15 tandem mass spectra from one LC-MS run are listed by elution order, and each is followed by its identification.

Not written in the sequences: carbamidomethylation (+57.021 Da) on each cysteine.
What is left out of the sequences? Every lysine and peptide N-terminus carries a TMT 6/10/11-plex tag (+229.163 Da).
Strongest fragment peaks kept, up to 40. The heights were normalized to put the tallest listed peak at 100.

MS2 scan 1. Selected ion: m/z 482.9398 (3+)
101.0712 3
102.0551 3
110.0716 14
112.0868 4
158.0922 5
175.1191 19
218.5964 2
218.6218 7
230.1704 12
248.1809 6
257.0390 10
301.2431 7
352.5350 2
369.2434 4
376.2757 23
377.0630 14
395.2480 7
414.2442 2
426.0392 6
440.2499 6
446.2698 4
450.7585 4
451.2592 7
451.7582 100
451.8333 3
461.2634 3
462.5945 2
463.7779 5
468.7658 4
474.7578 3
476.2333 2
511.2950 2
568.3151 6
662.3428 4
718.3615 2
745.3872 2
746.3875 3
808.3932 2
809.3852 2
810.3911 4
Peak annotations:
| m/z | ion |
|---|---|
| 175.1191 | y1 +R |
| 414.2442 | y4 +PAA |
| 511.2950 | y5 +P |
| 568.3151 | y6 +G |
| 440.2499 | b6++ |
| 468.7658 | b7++ +G |
| 158.0922 | y1-NH3 |
| 112.0868 | imm. R-NH3 |
| 230.1704 | cleaved tag |
Top hit: RPPPSDGPPAAR
Reliability: 90%
Formula: C60[13C]4H104N19[15N]O18
Cleavages seen: 4 of 11
Precursor neutral mass: 1445.798 Da

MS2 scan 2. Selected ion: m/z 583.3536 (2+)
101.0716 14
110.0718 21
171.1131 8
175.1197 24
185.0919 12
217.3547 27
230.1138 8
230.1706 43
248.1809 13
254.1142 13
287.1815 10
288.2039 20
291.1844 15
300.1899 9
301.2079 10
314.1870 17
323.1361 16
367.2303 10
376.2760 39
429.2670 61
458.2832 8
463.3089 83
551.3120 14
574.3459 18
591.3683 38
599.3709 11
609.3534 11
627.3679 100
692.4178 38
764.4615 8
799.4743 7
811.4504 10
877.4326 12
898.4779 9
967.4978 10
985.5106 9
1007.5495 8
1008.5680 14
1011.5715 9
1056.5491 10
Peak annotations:
| m/z | ion |
|---|---|
| 175.1197 | y1 +R |
| 799.4743 | y7 |
| 367.2303 | b1 +H |
| 764.4615 | b5 |
| 574.3459 | precursor-H2O++ |
| 101.0716 | imm. Q |
| 110.0718 | imm. H |
| 230.1706 | cleaved tag |
Top hit: HVANIVQR
Reliability: 90%
Formula: C48[13C]4H89N16[15N]O13
Cleavages seen: 3 of 7
Precursor neutral mass: 1164.693 Da

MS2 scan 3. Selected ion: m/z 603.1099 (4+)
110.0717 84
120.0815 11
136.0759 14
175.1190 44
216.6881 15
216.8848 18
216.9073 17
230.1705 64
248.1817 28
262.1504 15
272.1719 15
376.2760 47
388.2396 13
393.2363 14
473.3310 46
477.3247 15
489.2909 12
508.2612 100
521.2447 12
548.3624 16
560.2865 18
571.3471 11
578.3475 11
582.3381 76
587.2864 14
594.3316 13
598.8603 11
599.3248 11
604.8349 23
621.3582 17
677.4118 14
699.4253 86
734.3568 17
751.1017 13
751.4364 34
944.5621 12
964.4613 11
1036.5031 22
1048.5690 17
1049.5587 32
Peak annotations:
| m/z | ion |
|---|---|
| 376.2760 | y1 +K |
| 477.3247 | y2 +T |
| 548.3624 | y3 +A |
| 677.4118 | y4 +E |
| 944.5621 | y7 +PGL |
| 489.2909 | b10+++ |
| 578.3475 | b13+++ +PGL |
| 621.3582 | b14+++ +E |
| 230.1705 | cleaved tag |
Top hit: SRPAPSPGKEPGLEATK
Reliability: 90%
Formula: C98[13C]12H184N25[15N]3O31
Cleavages seen: 5 of 16
Precursor neutral mass: 2408.410 Da

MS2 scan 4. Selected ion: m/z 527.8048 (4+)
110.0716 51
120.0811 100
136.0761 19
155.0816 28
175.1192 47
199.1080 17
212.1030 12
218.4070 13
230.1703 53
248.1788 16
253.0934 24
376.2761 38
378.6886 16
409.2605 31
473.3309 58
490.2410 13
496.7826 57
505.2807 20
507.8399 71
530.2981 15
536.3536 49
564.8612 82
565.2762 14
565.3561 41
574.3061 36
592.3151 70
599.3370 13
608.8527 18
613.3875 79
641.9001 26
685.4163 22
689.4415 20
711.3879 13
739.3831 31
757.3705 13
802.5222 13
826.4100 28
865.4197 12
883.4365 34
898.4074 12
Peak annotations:
| m/z | ion |
|---|---|
| 376.2761 | y1 +K |
| 473.3309 | y2 +P |
| 507.8399 | y5++ +PSK |
| 536.3536 | y6++ +G |
| 564.8612 | y7++ +G |
| 613.3875 | y8++ +P |
| 409.2605 | y8+++ |
| 641.9001 | y9++ +G |
| 685.4163 | y10++ +S |
| 505.2807 | b3 +SST |
| 592.3151 | b4 +S |
| 739.3831 | b5 +F |
| 826.4100 | b6 +S |
| 883.4365 | b7 +G |
| 574.3061 | b4-H2O |
| 865.4197 | b7-H2O |
| 711.3879 | a5 |
| 155.0816 | int. GP |
| 212.1030 | int. GPG |
| 120.0811 | imm. F |
| 230.1703 | cleaved tag |
Top hit: SSTSFSGPGGPSKPK
Reliability: 99%
Formula: C85[13C]12H157N20[15N]3O28
Cleavages seen: 10 of 14
Protein: Tether containing UBX domain for GLUT4 (Aspscr1, A6HLH6)
Precursor neutral mass: 2107.190 Da

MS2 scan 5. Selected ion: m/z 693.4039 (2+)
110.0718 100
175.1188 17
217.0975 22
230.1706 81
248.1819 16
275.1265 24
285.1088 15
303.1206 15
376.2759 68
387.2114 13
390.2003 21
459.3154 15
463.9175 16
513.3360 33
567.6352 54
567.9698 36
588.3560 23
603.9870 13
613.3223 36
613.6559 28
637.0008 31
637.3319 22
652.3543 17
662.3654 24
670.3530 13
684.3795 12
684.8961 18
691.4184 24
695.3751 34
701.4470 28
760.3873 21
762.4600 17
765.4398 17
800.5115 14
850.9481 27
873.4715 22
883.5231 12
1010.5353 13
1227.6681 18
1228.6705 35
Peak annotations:
| m/z | ion |
|---|---|
| 376.2759 | y1 +K |
| 513.3360 | y2 +H |
| 883.5231 | y5 +EQL |
| 390.2003 | b1 +C |
| 760.3873 | b4 +IEQ |
| 873.4715 | b5 +L |
| 1010.5353 | b6 +H |
| 684.8961 | precursor-NH3++ |
| 110.0718 | imm. H |
| 230.1706 | cleaved tag |
Top hit: CIEQLHK
Reliability: 99%
Formula: C55[13C]8H106N14[15N]2O16S
Cleavages seen: 5 of 6
Precursor neutral mass: 1384.793 Da

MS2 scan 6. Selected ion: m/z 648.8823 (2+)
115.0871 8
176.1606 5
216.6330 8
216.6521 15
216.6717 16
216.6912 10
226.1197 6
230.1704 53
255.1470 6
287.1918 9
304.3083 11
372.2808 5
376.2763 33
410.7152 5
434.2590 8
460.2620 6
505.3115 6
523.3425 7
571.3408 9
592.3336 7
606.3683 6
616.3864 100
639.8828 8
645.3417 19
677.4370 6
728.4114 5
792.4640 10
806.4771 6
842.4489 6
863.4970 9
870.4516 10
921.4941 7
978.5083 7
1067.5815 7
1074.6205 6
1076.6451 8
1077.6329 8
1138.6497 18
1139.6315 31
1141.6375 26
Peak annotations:
| m/z | ion |
|---|---|
| 376.2763 | y1 +K |
| 505.3115 | y2 +E |
| 606.3683 | y3 +T |
| 792.4640 | y5 +SV |
| 863.4970 | y6 +A |
| 287.1918 | b1 +G |
| 434.2590 | b2 +F |
| 592.3336 | b4 +AS |
| 921.4941 | b7 +VTE |
| 639.8828 | precursor-H2O++ |
| 230.1704 | cleaved tag |
Top hit: GFASVTEK
Reliability: 99%
Formula: C53[13C]8H99N11[15N]2O17
Cleavages seen: 7 of 7
Precursor neutral mass: 1295.750 Da

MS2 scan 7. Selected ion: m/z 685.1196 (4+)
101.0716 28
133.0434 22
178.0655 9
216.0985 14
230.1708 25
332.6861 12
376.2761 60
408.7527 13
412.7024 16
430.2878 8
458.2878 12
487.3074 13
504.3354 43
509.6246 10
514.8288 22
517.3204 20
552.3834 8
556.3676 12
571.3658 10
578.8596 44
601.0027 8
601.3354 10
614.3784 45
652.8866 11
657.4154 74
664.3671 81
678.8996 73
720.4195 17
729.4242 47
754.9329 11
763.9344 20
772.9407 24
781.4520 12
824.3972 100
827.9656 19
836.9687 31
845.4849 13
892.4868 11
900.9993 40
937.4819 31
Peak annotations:
| m/z | ion |
|---|---|
| 376.2761 | y1 +K |
| 504.3354 | y2 +Q |
| 664.3671 | y3 +C |
| 332.6861 | y3++ |
| 824.3972 | y4 +C |
| 412.7024 | y4++ |
| 937.4819 | y5 +L |
| 408.7527 | b3++ +NKD |
| 458.2878 | b4++ +V |
| 514.8288 | b5++ +L |
| 578.8596 | b6++ +Q |
| 614.3784 | b7++ +A |
| 678.8996 | b8++ +E |
| 729.4242 | b9++ +T |
| 772.9407 | b10++ +S |
| 836.9687 | b11++ +Q |
| 900.9993 | b12++ +Q |
| 487.3074 | y2-NH3 |
| 720.4195 | b9-H2O++ |
| 763.9344 | b10-H2O++ |
| 827.9656 | b11-H2O++ |
| 892.4868 | b12-NH3++ |
| 216.0985 | int. SQ |
| 101.0716 | imm. Q |
| 133.0434 | imm. C(cam) |
| 230.1708 | cleaved tag |
Top hit: NKDVLQAETSQQLCCQK
Reliability: 99%
Formula: C106[13C]12H200N29[15N]3O37S2
Cleavages seen: 14 of 16
Protein: Sorting nexin (Snx6, F7FPM8)
Precursor neutral mass: 2736.449 Da

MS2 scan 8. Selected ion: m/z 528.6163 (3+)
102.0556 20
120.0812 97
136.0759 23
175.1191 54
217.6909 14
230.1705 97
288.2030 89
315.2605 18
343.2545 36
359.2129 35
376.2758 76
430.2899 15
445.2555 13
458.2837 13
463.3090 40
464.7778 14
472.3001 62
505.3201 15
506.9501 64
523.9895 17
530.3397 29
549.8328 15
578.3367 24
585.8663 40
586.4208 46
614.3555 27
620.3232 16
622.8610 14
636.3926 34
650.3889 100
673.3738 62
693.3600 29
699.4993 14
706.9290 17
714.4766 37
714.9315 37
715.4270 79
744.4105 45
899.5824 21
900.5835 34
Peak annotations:
| m/z | ion |
|---|---|
| 376.2758 | y1 +K |
| 463.3090 | y2 +S |
| 578.3367 | y3 +D |
| 693.3600 | y4 +D |
| 673.3738 | b4 |
| 744.4105 | b5 +A |
| 120.0812 | imm. F |
| 230.1705 | cleaved tag |
Top hit: QSLDAFDDSK
Reliability: 99%
Formula: C63[13C]8H112N14[15N]2O24
Cleavages seen: 6 of 9
Protein: Scaffold attachment factor B2 (Safb2, A0A8I6AJV7)
Precursor neutral mass: 1582.827 Da

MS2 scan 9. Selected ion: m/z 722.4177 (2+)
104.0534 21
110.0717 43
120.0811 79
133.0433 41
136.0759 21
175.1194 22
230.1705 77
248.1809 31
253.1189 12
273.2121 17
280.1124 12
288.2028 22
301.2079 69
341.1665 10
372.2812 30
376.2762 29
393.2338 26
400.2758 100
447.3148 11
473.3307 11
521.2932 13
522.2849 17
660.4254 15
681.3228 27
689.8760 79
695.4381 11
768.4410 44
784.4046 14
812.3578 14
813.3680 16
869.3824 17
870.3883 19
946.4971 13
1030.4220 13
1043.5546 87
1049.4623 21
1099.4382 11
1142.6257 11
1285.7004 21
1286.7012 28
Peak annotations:
| m/z | ion |
|---|---|
| 175.1194 | y1 +R |
| 288.2028 | y2 +L |
| 946.4971 | y8 |
| 1043.5546 | y9 +P |
| 522.2849 | y9++ |
| 1142.6257 | y10 +V |
| 301.2079 | b1 +A |
| 400.2758 | b2 +V |
| 695.4381 | b5 +PPT |
| 273.2121 | a1 |
| 372.2812 | a2 |
| 136.0759 | imm. Y |
| 230.1705 | cleaved tag |
Top hit: AVPPTPAYELR picked at isotope +1
Reliability: 85%
Formula: C64[13C]4H108N15[15N]O18
Cleavages seen: 6 of 10
Precursor neutral mass: 1442.821 Da (M+1 peak)

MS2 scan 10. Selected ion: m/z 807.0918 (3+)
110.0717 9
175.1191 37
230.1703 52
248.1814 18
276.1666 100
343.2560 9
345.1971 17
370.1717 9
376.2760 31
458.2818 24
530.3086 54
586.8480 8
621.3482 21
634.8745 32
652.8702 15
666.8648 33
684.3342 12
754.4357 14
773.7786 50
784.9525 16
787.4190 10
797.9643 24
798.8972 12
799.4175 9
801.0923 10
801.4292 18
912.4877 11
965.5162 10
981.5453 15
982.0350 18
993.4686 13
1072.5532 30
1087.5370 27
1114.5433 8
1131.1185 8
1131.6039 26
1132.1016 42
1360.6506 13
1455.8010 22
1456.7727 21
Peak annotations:
| m/z | ion |
|---|---|
| 175.1191 | y1 +R |
| 276.1666 | y2 +T |
| 1087.5370 | y10 |
| 1360.6506 | y12 +LC |
| 345.1971 | b1 +D |
| 458.2818 | b2 +L |
| 530.3086 | b5++ +KED |
| 586.8480 | b6++ +L |
| 666.8648 | b7++ +C |
| 787.4190 | b10++ +PGS |
| 1072.5532 | b15++ |
| 801.0923 | precursor-H2O+++ |
| 230.1703 | cleaved tag |
| 801.4292 | precursor-H2O+++ M+1 |
Top hit: DLKEDLCPGSVQEVDTR
Reliability: 99%
Formula: C96[13C]8H173N25[15N]2O36S
Cleavages seen: 8 of 16
Protein: Round spermatid basic protein 1-like (Rsbn1l, A0A8I6AD71)
Precursor neutral mass: 2418.254 Da

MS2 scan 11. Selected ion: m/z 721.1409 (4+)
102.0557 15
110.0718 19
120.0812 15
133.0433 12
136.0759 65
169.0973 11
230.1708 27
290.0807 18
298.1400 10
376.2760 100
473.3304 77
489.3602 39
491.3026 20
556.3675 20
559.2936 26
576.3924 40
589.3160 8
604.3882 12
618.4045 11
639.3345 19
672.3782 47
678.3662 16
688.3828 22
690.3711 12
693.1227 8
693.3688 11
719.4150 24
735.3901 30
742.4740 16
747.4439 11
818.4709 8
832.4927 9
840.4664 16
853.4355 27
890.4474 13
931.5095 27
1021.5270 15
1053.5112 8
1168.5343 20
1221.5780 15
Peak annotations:
| m/z | ion |
|---|---|
| 376.2760 | y1 +K |
| 489.3602 | y2 +L |
| 576.3924 | y3 +S |
| 818.4709 | y10++ |
| 559.2936 | b3 +DVD |
| 672.3782 | b4 +L |
| 840.4664 | b6 +PA |
| 1053.5112 | b14++ |
| 298.1400 | int. PAE |
| 102.0557 | imm. E |
| 136.0759 | imm. Y |
| 230.1708 | cleaved tag |
Top hit: DVDLPAENYEKDEESLSLK
Reliability: 90%
Formula: C118[13C]12H208N25[15N]3O44
Cleavages seen: 8 of 18
Protein: Multiple PDZ domain protein (Mpdz, O55164)
Precursor neutral mass: 2880.534 Da
Probable second peptide in the scan: TVEMYPAYTEEELK, charge 3, m/z 721.05; its peaks: y3 618.4045, b4 690.3711, y4 747.4439, b5 853.4355, b7 1021.5270

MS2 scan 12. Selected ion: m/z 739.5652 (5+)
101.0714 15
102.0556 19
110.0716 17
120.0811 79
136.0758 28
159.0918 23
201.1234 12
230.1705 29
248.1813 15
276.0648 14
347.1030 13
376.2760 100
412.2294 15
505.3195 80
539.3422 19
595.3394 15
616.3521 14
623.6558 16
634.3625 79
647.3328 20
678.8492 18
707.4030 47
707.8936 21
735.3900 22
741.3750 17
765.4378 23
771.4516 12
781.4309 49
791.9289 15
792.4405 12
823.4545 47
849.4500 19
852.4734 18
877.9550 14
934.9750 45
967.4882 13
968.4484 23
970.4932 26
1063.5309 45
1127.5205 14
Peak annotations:
| m/z | ion |
|---|---|
| 376.2760 | y1 +K |
| 505.3195 | y2 +E |
| 634.3625 | y3 +E |
| 781.4309 | y4 +F |
| 852.4734 | y5 +A |
| 967.4882 | y6 +D |
| 1127.5205 | y7 +C |
| 595.3394 | b3 +HID |
| 823.4545 | b5 +ID |
| 412.2294 | b5++ |
| 678.8492 | b10++ |
| 735.3900 | b11++ +I |
| 791.9289 | b12++ +L |
| 849.4500 | b13++ +D |
| 877.9550 | b14++ +G |
| 934.9750 | b15++ +N |
| 623.6558 | b15+++ |
| 970.4932 | b16++ +A |
| 647.3328 | b16+++ |
| 1063.5309 | b18++ +AD |
| 616.3521 | y3-H2O |
| 276.0648 | int. CD |
| 347.1030 | int. CDA |
| 101.0714 | imm. Q |
| 102.0556 | imm. E |
| 110.0716 | imm. H |
| 120.0811 | imm. F |
| 230.1705 | cleaved tag |
Top hit: HIDIDPNNAHILDGNAADLQAECDAFEEK
Reliability: 99%
Formula: C152[13C]8H247N41[15N]2O55S
Cleavages seen: 17 of 28
Protein: Glucosamine-6-phosphate isomerase (Gnpda2, F7FL82)
Precursor neutral mass: 3692.790 Da

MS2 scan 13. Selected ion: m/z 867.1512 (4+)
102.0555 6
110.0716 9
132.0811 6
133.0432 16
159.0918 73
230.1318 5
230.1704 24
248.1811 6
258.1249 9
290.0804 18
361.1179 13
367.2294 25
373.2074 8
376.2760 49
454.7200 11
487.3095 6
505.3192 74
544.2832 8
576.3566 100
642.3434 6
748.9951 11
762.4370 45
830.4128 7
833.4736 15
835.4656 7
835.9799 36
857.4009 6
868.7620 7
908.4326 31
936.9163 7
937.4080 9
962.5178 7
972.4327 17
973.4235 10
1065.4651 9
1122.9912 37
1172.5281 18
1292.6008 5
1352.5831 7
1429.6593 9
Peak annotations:
| m/z | ion |
|---|---|
| 376.2760 | y1 +K |
| 505.3192 | y2 +E |
| 576.3566 | y3 +A |
| 762.4370 | y4 +W |
| 833.4736 | y5 +A |
| 962.5178 | y6 +E |
| 367.2294 | b1 +H |
| 908.4326 | b6 |
| 454.7200 | b6++ |
| 1292.6008 | b10 |
| 1429.6593 | b11 +H |
| 936.9163 | b14++ +PWC |
| 972.4327 | b15++ +A |
| 1065.4651 | b16++ +W |
| 1122.9912 | b17++ +D |
| 748.9951 | b17+++ |
| 1172.5281 | b18++ +V |
| 1352.5831 | b21++ +CEA |
| 487.3095 | y2-H2O |
| 373.2074 | y4-NH3++ |
| 258.1249 | int. AW |
| 290.0804 | int. CE |
| 361.1179 | int. CEA |
| 102.0555 | imm. E |
| 110.0716 | imm. H |
| 133.0432 | imm. C(cam) |
| 159.0918 | imm. W |
| 230.1704 | cleaved tag |
Top hit: HPEAEDPSAEHPWCAWDVCEAWAEK
Reliability: 99%
Formula: C148[13C]8H219N37[15N]2O47S2
Cleavages seen: 15 of 24
Protein: Guanine nucleotide-binding protein-like 1 (Gnl1, Q6MG06)
Precursor neutral mass: 3464.576 Da

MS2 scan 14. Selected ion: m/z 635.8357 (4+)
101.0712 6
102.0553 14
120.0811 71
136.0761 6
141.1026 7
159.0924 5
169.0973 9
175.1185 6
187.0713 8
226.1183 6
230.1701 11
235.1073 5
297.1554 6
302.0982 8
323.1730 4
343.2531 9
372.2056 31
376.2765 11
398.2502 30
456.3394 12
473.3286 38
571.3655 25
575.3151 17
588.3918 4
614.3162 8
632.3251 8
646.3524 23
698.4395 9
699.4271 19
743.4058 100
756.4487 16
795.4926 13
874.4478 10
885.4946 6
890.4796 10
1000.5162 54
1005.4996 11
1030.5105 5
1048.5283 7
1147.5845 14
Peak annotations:
| m/z | ion |
|---|---|
| 376.2765 | y1 +K |
| 473.3286 | y2 +P |
| 698.4395 | y4 +PQ |
| 795.4926 | y5 +P |
| 398.2502 | y5++ |
| 632.3251 | b3 +EWS |
| 874.4478 | b5 +LE |
| 614.3162 | b3-H2O |
| 1030.5105 | b7-H2O |
| 297.1554 | int. PAQ |
| 323.1730 | int. PPQ |
| 101.0712 | imm. Q |
| 102.0553 | imm. E |
| 159.0924 | imm. W |
| 230.1701 | cleaved tag |
Top hit: EWSLESSPAQNWTPPQPK
Reliability: 90%
Formula: C110[13C]8H176N26[15N]2O34
Cleavages seen: 6 of 17
Protein: ADP-ribosylation factor GTPase-activating protein 1 (Arfgap1, Q62848)
Precursor neutral mass: 2539.314 Da

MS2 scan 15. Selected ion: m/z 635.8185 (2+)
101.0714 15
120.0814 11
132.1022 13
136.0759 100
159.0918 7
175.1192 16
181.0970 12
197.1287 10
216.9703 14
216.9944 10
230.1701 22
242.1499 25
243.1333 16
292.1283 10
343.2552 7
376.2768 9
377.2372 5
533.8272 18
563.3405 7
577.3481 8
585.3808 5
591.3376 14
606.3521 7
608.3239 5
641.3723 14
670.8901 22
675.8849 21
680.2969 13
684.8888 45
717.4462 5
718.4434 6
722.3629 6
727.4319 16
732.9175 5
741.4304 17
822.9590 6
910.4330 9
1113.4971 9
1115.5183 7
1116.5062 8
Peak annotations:
| m/z | ion |
|---|---|
| 175.1192 | y1 +R |
| 680.2969 | y5 |
| 377.2372 | b1 +F |
| 591.3376 | b3 +VD |
| 722.3629 | b4 +M |
| 910.4330 | b6 +MG |
| 563.3405 | a3 |
| 120.0814 | imm. F |
| 159.0918 | imm. W |
| 230.1701 | cleaved tag |
Top hit: FVDMMGWR
Reliability: 98%
Formula: C55[13C]4H88N13[15N]O13S2
Cleavages seen: 5 of 7
Protein: Laminin subunit alpha 3 (Lama3, A0A1B0GWM3)
Precursor neutral mass: 1269.622 Da

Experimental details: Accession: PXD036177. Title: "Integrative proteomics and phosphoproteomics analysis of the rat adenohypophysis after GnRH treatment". Organism of origin: Rattus norvegicus. Sample details: material: adenohypophysis; multiplexed conditions: negative control and GnRH (gonadorelin) treated. The digesting enzyme was trypsin. Spectra were recorded on Q Exactive HF using HCD fragmentation.